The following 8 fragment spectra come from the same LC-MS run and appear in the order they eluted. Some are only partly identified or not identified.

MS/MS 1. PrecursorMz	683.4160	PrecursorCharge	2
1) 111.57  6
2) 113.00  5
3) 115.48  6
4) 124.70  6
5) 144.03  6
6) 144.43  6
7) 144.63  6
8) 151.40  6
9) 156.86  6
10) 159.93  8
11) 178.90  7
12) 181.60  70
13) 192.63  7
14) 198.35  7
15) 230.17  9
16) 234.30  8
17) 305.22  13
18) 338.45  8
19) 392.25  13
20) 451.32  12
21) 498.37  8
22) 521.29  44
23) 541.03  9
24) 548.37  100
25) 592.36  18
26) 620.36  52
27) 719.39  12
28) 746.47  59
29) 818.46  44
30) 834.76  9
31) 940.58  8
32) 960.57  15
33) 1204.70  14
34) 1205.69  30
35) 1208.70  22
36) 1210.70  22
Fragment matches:
y1 451.32
y2 548.37
y4 746.47
b1 392.25
b2 521.29
b3 620.36
b5 818.46
a3 592.36
whole tag 305.22
Top candidate: (+304.21)-SEVPTPK(+304.21)
Confidence: 0.95

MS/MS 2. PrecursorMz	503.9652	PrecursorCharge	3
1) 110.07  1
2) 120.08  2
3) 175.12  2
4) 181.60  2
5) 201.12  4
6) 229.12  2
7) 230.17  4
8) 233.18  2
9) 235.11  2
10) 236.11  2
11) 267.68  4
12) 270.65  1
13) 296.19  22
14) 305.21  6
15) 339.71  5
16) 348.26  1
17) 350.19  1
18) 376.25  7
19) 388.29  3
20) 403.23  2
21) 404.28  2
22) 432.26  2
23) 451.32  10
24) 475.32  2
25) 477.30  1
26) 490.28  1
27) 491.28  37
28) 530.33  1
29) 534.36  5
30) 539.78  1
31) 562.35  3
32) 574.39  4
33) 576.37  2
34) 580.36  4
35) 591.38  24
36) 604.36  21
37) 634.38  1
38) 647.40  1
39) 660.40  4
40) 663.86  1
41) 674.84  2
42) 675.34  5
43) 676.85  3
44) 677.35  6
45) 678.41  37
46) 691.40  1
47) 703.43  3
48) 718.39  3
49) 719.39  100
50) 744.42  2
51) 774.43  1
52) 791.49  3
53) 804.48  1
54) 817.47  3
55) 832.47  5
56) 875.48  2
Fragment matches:
y1 451.32
y2 534.36
y2^2 267.68
y3 591.38
y3^2 296.19
y4 678.41
y4^2 339.71
y5 791.49
b1 376.25
b2 491.28
b3 604.36
b4 719.39
b5 832.47
y4-H2O 660.40
a1 348.26
a3 576.37
a4 691.40
a5 804.48
internal IS 201.12
internal DL 229.12
whole tag 305.21
Top candidate: (+304.21)-ADLDISGT(-18.01)K(+304.21)
Confidence: 0.90

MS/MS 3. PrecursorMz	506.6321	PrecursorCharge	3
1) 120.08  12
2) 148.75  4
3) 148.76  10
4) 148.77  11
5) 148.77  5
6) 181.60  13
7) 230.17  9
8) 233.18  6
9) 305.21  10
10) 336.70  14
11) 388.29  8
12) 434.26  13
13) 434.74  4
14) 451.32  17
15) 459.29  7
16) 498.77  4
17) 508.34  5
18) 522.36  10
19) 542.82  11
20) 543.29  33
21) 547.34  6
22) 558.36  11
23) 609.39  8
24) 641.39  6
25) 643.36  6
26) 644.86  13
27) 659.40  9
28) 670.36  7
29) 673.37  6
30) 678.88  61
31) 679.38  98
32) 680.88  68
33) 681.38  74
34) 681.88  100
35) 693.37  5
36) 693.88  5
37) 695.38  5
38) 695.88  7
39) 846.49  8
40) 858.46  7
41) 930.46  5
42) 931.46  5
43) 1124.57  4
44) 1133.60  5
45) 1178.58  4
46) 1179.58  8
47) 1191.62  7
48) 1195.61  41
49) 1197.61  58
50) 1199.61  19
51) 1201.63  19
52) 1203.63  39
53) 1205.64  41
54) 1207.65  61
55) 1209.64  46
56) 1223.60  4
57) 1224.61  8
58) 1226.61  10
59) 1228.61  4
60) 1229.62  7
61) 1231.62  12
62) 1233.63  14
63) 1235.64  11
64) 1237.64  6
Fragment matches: -
Top candidate: no reliable match

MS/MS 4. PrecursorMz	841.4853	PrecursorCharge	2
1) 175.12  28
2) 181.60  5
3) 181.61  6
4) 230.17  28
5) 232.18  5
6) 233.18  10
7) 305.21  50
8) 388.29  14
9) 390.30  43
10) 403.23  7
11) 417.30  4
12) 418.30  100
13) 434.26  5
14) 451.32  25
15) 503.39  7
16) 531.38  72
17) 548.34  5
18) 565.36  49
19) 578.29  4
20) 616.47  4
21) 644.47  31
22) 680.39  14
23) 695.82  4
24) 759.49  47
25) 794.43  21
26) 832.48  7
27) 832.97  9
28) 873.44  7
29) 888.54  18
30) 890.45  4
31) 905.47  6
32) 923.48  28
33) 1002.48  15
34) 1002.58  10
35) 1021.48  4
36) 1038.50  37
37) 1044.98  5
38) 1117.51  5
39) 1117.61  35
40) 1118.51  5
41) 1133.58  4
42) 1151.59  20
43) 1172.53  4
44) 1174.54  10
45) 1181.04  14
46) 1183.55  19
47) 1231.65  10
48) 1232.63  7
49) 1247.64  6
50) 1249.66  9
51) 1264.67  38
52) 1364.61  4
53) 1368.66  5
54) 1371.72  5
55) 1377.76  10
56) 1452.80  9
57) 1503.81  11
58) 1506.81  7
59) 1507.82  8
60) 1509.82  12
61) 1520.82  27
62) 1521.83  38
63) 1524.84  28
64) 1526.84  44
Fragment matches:
y1 451.32
y2 565.36
y3 680.39
y4 794.43
y5 923.48
y6 1038.50
y7 1151.59
y8 1264.67
b1 418.30
b2 531.38
b3 644.47
b4 759.49
b5 888.54
b6 1002.58
b7 1117.61
b8 1231.65
y2-NH3 548.34
y5-H2O 905.47
y6-NH3 1021.48
y7-H2O 1133.58
y8-NH3 1247.64
a1 390.30
a2 503.39
a3 616.47
parent-H2O^2 832.48
parent-NH3^2 832.97
whole tag 305.21
Top candidate: (+304.21)-ILIDENDNK(+304.21)
Confidence: 0.99

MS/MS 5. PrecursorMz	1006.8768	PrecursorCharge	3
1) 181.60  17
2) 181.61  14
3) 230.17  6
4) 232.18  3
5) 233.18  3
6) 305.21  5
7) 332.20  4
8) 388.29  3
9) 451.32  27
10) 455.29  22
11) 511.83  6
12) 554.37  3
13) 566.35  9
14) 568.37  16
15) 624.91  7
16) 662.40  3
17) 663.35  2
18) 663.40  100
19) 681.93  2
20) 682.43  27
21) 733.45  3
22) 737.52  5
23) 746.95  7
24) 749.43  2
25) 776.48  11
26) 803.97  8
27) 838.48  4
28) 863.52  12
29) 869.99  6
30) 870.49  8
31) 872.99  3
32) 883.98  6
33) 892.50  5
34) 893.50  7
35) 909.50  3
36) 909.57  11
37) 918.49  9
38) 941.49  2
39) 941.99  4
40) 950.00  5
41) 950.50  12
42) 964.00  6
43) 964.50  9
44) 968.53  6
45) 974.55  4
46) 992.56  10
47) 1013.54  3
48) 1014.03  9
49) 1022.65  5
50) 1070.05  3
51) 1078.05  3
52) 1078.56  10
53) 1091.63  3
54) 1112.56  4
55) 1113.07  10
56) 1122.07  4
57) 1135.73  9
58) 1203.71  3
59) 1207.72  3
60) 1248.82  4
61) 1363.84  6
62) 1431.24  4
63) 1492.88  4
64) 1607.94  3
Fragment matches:
y1 451.32
y2 566.35
y3 663.40
y3^2 332.20
y4 776.48
y5 863.52
y6 992.56
y7 1091.63
b1 737.52
b3 909.57
b3^2 455.29
b4 1022.65
b4^2 511.83
b5 1135.73
b5^2 568.37
b6 1248.82
b6^2 624.91
b7 1363.84
b7^2 682.43
b8 1492.88
b8^2 746.95
b9^2 803.97
b10^2 883.98
b11^2 964.00
b12^2 1013.54
b13^2 1078.05
y6-H2O 974.55
b14-NH3^2 1113.07
whole tag 305.21
b11^2 M+1 964.50
b12^2 M+1 1014.03
b13^2 M+1 1078.56
Top candidate: (+304.21)-K(+304.21)GDILLDENC(+57.02)C(+57.02)VESLPDK(+304.21) picked at isotope +1
Confidence: 0.99

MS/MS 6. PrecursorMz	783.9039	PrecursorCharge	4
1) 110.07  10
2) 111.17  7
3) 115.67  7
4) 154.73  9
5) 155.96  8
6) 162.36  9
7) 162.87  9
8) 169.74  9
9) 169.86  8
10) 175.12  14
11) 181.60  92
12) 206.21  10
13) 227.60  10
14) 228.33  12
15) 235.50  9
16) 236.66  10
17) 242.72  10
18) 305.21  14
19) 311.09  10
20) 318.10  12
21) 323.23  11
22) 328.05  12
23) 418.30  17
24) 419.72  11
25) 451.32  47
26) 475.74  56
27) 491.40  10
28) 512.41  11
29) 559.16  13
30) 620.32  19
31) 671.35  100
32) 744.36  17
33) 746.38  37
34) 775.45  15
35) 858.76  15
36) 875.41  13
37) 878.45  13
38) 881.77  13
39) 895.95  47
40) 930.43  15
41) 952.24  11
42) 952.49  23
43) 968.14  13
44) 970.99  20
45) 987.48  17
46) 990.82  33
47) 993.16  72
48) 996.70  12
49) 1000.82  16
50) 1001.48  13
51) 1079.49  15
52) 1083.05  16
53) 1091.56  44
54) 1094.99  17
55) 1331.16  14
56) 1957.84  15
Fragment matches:
y1 175.12
y7 744.36
y9 930.43
y13^2 671.35
y19^2 970.99
y21^2 1091.56
b5^2 475.74
b10^2 746.38
b13^2 895.95
b14^2 952.49
b21^3 858.76
b22^2 1331.16
y21-NH3^2 1083.05
whole tag 305.21
Top candidate: (+304.21)-C(+57.02)DRVDQLTAQLADLAARGEGESPQAR picked at isotope +1
Confidence: 0.90

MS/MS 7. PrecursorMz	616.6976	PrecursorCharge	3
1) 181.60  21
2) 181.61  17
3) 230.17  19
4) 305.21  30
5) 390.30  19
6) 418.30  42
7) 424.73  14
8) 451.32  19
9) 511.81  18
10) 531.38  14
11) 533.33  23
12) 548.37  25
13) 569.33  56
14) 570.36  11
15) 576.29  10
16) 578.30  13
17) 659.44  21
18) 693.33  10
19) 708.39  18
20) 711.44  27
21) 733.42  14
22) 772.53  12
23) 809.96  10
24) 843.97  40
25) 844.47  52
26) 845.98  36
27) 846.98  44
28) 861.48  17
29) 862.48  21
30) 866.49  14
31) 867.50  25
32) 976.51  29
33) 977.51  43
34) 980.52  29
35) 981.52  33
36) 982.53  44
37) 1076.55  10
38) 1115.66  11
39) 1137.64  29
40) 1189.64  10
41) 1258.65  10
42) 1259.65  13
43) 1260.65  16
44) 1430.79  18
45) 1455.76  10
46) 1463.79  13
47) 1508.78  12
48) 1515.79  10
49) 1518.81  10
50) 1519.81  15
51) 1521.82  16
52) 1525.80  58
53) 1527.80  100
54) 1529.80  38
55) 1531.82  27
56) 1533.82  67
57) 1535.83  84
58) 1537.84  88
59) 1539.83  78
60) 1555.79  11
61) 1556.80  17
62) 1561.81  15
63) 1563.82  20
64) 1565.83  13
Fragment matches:
y1 451.32
y2 548.37
y3 711.44
y4^2 424.73
y6 1076.55
y7 1189.64
y9 1430.79
b1 418.30
b2 531.38
b3 659.44
b4 772.53
b7 1137.64
a1 390.30
whole tag 305.21
Top candidate: (+304.21)-IIQLLDDYPK(+304.21) plus a sodium ion in place of a proton (+21.982 Da), site not determined
Confidence: 0.90

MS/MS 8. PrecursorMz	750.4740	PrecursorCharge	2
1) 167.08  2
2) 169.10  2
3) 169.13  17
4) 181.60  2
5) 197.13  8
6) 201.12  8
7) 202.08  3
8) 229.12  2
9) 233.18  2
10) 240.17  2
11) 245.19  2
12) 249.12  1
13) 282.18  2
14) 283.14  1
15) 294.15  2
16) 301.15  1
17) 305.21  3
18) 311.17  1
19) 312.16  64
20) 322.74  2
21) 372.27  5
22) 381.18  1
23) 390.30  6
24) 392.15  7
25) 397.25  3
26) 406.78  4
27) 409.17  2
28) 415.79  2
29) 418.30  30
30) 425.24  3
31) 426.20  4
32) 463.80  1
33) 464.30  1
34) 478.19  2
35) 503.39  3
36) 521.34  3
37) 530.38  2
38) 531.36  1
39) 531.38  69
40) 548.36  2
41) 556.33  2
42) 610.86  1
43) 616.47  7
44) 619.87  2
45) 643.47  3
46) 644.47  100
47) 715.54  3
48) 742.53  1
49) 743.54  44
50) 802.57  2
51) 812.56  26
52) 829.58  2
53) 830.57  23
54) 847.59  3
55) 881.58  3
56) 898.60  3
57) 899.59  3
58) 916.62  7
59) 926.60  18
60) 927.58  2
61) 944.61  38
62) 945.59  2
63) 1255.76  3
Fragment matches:
y2 245.19
y5 556.33
b1 418.30
b2 531.38
b3 644.47
b4 743.54
b5 830.57
b6 944.61
b9 1255.76
b5-H2O 812.56
b6-H2O 926.60
b6-NH3 927.58
a1 390.30
a2 503.39
a3 616.47
a4 715.54
a5 802.57
a6 916.62
internal PV-CO 169.13
internal PV 197.13
internal DI-CO 201.12
internal SN 202.08
internal DI 229.12
internal VSN-H2O 283.14
internal VSN 301.15
internal NPV 311.17
internal PVD 312.16
internal PVDI 425.24
internal NPVD 426.20
whole tag 305.21
Top candidate: (+304.21)-LLIVSNPVDIL
Confidence: 0.99

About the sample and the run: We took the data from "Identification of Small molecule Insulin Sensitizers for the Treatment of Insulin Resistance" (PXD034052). Taxon: Mus musculus. Sample details: multiplex: pooled TMTpro-16plex channels of mixed experimental conditions. The digesting enzyme was trypsin. The peptide ions were fragmented by HCD; the mass spectrometer was Orbitrap Eclipse.